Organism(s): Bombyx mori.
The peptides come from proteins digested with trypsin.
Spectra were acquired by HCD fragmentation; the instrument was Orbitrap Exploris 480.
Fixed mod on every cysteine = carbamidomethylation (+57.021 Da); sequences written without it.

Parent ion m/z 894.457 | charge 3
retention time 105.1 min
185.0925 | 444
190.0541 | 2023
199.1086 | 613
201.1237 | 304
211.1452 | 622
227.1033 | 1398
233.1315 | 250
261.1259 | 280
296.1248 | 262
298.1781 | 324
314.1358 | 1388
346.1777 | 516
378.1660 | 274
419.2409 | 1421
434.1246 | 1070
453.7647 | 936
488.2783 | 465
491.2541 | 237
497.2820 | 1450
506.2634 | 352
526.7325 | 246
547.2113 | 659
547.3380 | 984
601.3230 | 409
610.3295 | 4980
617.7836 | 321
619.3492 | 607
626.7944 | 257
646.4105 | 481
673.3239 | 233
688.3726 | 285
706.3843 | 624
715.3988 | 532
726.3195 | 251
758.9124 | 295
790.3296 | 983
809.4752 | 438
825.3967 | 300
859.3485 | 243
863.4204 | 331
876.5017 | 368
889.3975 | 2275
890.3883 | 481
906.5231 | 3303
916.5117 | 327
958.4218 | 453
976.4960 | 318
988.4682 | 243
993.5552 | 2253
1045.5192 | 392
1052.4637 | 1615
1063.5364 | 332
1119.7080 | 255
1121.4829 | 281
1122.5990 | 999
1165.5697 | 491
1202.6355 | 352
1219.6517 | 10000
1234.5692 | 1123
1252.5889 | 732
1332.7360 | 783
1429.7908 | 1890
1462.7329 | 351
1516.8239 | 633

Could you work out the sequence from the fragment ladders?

The precursor at m/z 894.457, charge 3+, has a neutral mass of 2680.349 Da.

Here is the y series, read from the C-terminus and starting from water plus a proton (19.018):
y? 419.2409: +400.2231 = a stretch that the mass alone does not identify
y? 547.3380: +128.0971 = K
y? 646.4105: +99.0725 = V
y? 809.4752: +163.0647 = Y
y? 906.5231: +97.0479 = P
y? 993.5552: +87.0321 = S
y? 1122.5990: +129.0438 = E
y? 1219.6517: +97.0527 = P
y? 1332.7360: +113.0843 = L/I
y? 1429.7908: +97.0548 = P
y? 1516.8239: +87.0331 = S
End of the y ladder to MH+: 1164.53 = a stretch that the mass alone does not identify

For the b series, read from the N-terminus and start from a proton (1.007):
b1 190.0541: +189.0468 = M(+15.99) with the terminal +42.01
b3 434.1246: +244.0705 = a gap that may be D + E, or M(+15.99) + P (this step gives no order)
b4 547.2113: +113.0867 = L/I
b6 790.3296: +243.1183 = a gap that may be D + K, or G + W, or R + S (this step gives no order)
b7 889.3975: +99.0679 = V
b8 1052.4637: +163.0662 = Y
b10 1252.5889: +200.1252 = a gap that may be L/I + S, or T + V (this step gives no order)

From b 1052.4637, y 1516.8239 and the neutral mass: 113.08 = L/I

Sequence with mass gaps: [Acetyl]-M[Oxidation][244.0705 Da]L[243.1183 Da]VYLSPLPESPYVK[400.2231 Da]. L is written for L/I.

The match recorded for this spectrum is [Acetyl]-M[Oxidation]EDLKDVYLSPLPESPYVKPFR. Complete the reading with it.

- ED: calculated 244.070, observed 244.0705
- KD: calculated 243.122, observed 243.1183
- PFR: calculated 400.222, observed 400.2231
Calculated mass 2680.346 Da; observed 2680.349 Da.

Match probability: 99%
Ion assignments:
419.24,y3
547.34,y4
646.41,y5
809.48,y6
906.52,y7
453.76,y7++
993.56,y8
497.28,y8++
1122.60,y9
1219.65,y10
610.33,y10++
1332.74,y11
1429.79,y12
715.40,y12++
1516.82,y13
758.91,y13++
190.05,b1
434.12,b3
547.21,b4
790.33,b6
889.40,b7
1052.46,b8
526.73,b8++
1252.59,b10
626.79,b10++
488.28,y8-H2O++
1202.64,y10-NH3
601.32,y10-H2O++
825.40,b7-CH4SO
988.47,b8-CH4SO
1234.57,b10-H2O
617.78,b10-H2O++
185.09,int(SP)
199.11,int(PE-CO)
201.12,int(LS)
211.15,int(PL)
227.10,int(PE)
233.13,int(PY-CO)
261.13,int(PY)
296.12,int(PES-H2O)
298.18,int(LSP)
314.14,int(PES)
378.17,int(DVY)
491.25,int(DVYL)
506.26,int(KDVY)
673.32,int(PESPYV)